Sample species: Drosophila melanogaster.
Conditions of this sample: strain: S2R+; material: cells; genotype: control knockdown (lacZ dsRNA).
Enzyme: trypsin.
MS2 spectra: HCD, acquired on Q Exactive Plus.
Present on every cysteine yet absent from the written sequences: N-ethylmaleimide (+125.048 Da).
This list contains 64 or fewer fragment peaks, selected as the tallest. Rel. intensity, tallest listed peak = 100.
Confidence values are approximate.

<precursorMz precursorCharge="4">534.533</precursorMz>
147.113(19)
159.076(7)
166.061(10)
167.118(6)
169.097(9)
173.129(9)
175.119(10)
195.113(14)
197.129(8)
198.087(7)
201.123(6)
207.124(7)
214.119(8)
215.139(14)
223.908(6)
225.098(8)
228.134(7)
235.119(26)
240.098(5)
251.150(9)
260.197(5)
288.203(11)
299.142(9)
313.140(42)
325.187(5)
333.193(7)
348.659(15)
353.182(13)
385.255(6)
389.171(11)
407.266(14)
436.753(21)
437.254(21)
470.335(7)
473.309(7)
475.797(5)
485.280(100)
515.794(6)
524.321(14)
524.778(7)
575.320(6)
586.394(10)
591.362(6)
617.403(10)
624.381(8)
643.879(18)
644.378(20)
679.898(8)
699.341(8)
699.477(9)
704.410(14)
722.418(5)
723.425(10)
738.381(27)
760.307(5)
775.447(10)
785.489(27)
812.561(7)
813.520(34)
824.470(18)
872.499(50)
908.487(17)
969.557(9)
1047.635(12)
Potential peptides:
1) YSHGPM[Oxidation]AQSIPHPVFPLLK, almost certain
Mods: oxidation on M6
Bonds covered: 9 of 18
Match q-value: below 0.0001
Order not fixed by the main ion series: Y1-A7, S9-I10, P13-V14, P16-L17
Assignments: 147.113: y1; 260.197: y2; 470.335: y4; 617.403: y5; 813.520: y7; 407.266: y7(2+); 475.797: y8(2+); 1047.635: y9; 524.321: y9(2+); 624.381: y11(2+); 760.307: b7; 679.898: y12-NH3(2+)